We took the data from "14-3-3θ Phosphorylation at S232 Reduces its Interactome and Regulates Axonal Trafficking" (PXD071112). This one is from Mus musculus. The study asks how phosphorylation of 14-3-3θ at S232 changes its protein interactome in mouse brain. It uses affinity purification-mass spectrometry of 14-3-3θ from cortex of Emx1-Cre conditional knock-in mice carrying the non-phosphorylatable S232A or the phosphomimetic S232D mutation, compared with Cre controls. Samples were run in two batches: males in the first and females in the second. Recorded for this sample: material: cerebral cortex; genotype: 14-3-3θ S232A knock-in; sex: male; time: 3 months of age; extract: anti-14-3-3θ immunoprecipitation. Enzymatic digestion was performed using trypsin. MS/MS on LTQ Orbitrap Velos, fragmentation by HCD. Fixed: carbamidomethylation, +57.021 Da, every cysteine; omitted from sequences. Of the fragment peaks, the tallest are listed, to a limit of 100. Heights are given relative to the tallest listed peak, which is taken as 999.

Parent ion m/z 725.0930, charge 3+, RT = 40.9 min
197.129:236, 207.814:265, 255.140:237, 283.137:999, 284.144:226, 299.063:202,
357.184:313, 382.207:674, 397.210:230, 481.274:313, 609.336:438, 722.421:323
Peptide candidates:
#1 (+26.02)-AGQVVQIPVAEIVVGDIAQIK (40%)
Observed mass: 2172.257 Da
What each peak is: 197.129 = int(PV), 255.140 = a3, 283.137 = b3, 284.144 = b3 M+1, 382.207 = b4, 397.210 = int(PVAE), 481.274 = b5, 609.336 = b6, 722.421 = b7